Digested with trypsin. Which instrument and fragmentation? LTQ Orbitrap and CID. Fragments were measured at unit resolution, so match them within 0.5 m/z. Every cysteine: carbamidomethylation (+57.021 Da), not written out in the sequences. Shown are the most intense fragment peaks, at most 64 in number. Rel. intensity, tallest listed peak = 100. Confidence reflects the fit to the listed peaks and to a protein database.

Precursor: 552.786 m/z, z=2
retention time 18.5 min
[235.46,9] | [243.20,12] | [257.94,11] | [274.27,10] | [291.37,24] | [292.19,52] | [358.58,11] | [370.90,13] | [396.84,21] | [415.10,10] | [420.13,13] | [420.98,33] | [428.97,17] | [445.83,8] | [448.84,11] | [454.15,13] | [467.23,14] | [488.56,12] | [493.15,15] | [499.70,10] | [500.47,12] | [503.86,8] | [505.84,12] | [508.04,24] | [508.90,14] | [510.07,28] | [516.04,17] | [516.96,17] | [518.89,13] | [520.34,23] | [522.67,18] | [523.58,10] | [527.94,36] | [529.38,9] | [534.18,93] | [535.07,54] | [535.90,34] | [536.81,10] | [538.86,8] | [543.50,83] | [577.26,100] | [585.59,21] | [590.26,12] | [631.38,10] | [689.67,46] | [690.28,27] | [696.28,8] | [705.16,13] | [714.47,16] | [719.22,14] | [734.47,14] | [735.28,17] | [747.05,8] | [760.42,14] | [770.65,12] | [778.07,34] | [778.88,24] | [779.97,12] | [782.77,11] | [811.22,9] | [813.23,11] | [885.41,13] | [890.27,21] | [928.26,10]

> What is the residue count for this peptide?
The peptide is 10 residues long.

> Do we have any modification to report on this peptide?
Yes. On the peptide: oxidation on M9.

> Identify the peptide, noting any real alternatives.
VDTVLGPEM(+15.99)K
Assignment confidence: 98%
Close rivals: none found

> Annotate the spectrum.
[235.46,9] ? | [243.20,12] ? | [257.94,11] ? | [274.27,10] ? | [291.37,24] ? | [292.19,52] ? | [358.58,11] ? | [370.90,13] ? | [396.84,21] ? | [415.10,10] b4 | [420.13,13] ? | [420.98,33] ? | [428.97,17] ? | [445.83,8] y8^2+ | [448.84,11] ? | [454.15,13] ? | [467.23,14] ? | [488.56,12] ? | [493.15,15] ? | [499.70,10] ? | [500.47,12] ? | [503.86,8] ? | [505.84,12] ? | [508.04,24] ? | [508.90,14] ? | [510.07,28] ? | [516.04,17] ? | [516.96,17] ? | [518.89,13] ? | [520.34,23] y4 | [522.67,18] ? | [523.58,10] ? | [527.94,36] ? | [529.38,9] ? | [534.18,93] ? | [535.07,54] ? | [535.90,34] ? | [536.81,10] ? | [538.86,8] ? | [543.50,83] p-18^2+ | [577.26,100] y5 | [585.59,21] ? | [590.26,12] ? | [631.38,10] ? | [689.67,46] ? | [690.28,27] y6 | [696.28,8] ? | [705.16,13] ? | [714.47,16] ? | [719.22,14] ? | [734.47,14] ? | [735.28,17] ? | [747.05,8] ? | [760.42,14] ? | [770.65,12] ? | [778.07,34] ? | [778.88,24] ? | [779.97,12] ? | [782.77,11] ? | [811.22,9] ? | [813.23,11] ? | [885.41,13] ? | [890.27,21] y8 | [928.26,10] ?